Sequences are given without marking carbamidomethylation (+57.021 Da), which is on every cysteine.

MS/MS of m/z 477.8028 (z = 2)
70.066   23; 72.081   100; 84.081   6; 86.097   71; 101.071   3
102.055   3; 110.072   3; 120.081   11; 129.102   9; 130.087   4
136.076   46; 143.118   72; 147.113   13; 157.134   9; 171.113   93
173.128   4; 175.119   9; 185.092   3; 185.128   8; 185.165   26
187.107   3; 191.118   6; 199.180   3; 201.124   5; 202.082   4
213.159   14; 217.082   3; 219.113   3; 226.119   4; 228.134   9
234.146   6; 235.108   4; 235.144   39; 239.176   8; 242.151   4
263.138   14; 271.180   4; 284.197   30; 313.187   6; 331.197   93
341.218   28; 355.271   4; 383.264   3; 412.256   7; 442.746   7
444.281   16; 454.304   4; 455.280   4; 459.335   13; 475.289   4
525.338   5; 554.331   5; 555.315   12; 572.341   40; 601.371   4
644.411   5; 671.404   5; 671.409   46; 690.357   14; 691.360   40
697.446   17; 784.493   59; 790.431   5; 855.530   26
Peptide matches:
#1 VALVQIPSK | very high
Elemental formula: C44H79N11O12 | Matched intensity: 74% | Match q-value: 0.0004 | Residues the ladder does not order: none
Ions assigned: y1 (147.113), y2 (234.146), y3 (331.197), y4 (444.281), y5 (572.341), y6 (671.409), y7 (784.493), y8 (855.530), b2 (171.113), b3 (284.197), b4 (383.264), y1-H2O (129.102), y1-NH3 (130.087), y3-H2O (313.187), y5-H2O (554.331), y5-NH3 (555.315), a2 (143.118), a4 (355.271), internal AL-CO (157.134), internal PS (185.092), internal AL (185.128), internal LV-CO (185.165), internal LV (213.159), internal VQ (228.134), internal QI (242.151), internal LVQ (341.218), internal ALVQ (412.256), internal LVQI (454.304), imm(P) (70.066), imm(V) (72.081), imm(K-NH3) (84.081), imm(L/I) (86.097), imm(Q) (101.071)

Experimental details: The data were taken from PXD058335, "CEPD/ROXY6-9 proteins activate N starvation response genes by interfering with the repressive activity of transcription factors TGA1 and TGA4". Species sampled: Arabidopsis thaliana. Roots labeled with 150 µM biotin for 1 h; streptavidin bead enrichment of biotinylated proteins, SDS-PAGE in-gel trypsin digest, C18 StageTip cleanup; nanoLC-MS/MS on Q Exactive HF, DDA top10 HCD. Sample conditions: strain: Col-0; material: root; treatment: biotin 150 µM, 1 h; extract: streptavidin pull-down of biotinylated proteins. The sample was digested using trypsin. Acquisition was done on Q Exactive HF. The peak lists were processed by MaxQuant, which moves fragments of known charge to their 1+ m/z.